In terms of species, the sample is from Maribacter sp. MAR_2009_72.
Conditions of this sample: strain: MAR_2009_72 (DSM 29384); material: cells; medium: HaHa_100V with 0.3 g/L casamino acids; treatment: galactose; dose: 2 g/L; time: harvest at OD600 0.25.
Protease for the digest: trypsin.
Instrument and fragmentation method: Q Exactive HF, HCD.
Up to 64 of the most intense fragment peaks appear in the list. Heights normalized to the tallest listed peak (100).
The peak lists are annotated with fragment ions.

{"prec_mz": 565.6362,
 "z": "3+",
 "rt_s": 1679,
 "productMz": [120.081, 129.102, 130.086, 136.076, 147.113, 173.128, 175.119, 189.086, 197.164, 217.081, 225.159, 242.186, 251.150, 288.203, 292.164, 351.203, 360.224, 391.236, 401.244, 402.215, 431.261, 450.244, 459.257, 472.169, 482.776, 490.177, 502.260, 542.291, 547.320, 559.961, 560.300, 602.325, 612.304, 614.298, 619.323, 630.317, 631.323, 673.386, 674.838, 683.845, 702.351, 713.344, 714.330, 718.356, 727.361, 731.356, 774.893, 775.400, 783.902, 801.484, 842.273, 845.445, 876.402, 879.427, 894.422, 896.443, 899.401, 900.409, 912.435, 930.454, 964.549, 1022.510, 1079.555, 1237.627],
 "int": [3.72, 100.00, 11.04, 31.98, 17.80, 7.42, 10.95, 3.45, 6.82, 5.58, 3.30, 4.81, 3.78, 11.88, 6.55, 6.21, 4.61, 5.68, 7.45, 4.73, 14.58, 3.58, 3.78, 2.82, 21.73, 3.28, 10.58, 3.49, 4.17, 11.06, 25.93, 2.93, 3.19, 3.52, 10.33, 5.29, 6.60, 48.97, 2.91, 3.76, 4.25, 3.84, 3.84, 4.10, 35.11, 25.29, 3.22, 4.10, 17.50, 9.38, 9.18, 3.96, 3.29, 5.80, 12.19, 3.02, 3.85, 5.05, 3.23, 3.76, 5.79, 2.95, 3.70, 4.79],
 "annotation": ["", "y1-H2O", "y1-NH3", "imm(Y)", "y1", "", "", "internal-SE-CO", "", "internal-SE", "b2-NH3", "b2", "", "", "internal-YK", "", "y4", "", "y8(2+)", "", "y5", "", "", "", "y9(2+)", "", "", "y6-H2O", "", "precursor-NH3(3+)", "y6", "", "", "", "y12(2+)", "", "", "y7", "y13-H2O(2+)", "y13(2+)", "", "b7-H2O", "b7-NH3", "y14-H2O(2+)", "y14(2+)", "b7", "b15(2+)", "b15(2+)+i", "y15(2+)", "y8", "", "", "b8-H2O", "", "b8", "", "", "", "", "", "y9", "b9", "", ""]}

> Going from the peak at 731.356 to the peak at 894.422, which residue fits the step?
Between the peaks lies a gap of 163.066, matching tyrosine (Y), for which the residue mass is 163.063.

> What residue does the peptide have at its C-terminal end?
Residue: lysine (K).

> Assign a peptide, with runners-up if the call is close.
KLSEGTDYKLEAGGVK
Reliability: 99%
Not ruled out: -

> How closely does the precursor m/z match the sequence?
Expected m/z 565.6368; deviation -1.1 ppm.